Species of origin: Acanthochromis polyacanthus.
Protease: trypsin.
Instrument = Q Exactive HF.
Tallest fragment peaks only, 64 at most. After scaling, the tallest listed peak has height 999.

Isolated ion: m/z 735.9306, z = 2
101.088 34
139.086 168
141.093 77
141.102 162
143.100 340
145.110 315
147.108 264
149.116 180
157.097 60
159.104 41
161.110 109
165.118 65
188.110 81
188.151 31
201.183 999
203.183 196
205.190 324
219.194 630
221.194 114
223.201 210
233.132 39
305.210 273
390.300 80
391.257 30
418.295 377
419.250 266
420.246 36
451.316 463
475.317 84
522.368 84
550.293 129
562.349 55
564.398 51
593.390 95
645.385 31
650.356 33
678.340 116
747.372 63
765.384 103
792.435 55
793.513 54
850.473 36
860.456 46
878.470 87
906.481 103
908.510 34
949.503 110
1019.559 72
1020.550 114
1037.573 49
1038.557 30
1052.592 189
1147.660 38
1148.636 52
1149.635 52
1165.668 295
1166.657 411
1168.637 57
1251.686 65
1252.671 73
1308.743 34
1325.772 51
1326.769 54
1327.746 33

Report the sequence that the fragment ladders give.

At charge 2+, a precursor m/z of 735.9306 gives a neutral mass of 1469.847 Da.

y ions, from the C-terminus, starting at water plus a proton (19.018):
y1 451.316: +432.298 = K(+304.21)
y3 593.390: +142.074 = tentatively A + A
y5 793.513: +200.123 = a gap, perhaps L/I + S, or T + V
How far from the last y ion to MH+? 677.34 = an unassigned stretch

b ladder, read from the N-terminal end, beginning with a proton (1.007):
b1 419.250: +418.243 = N with the terminal +304.21
b2 550.293: +131.043 = M
b4 765.384: +215.091 = a gap, perhaps N + T, or Q + S
b5 878.470: +113.086 = L/I
b6 949.503: +71.033 = A
b7 1020.550: +71.047 = A
Last b ion to MH+ minus water: 432.29 = K(+304.21)

The complement of y 793.513 lies 128.06 from b 550.293: Q
The complement of y 793.513 lies 87.04 from b 765.384: S

The peptide assignment is (+304.21)-NMQSLAAK(+304.21), for which the calculated mass is 1469.849 Da. Caveat: nothing in these steps tells L from I.

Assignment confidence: near certain, 99%
What each peak is: 451.316 -> y1 | 593.390 -> y3 | 793.513 -> y5 | 1052.592 -> y7 | 419.250 -> b1 | 550.293 -> b2 | 765.384 -> b4 | 878.470 -> b5 | 949.503 -> b6 | 1020.550 -> b7 | 747.372 -> b4-18 | 860.456 -> b5-18 | 391.257 -> a1 | 650.356 -> a3 | 850.473 -> a5 | 305.210 -> tag ion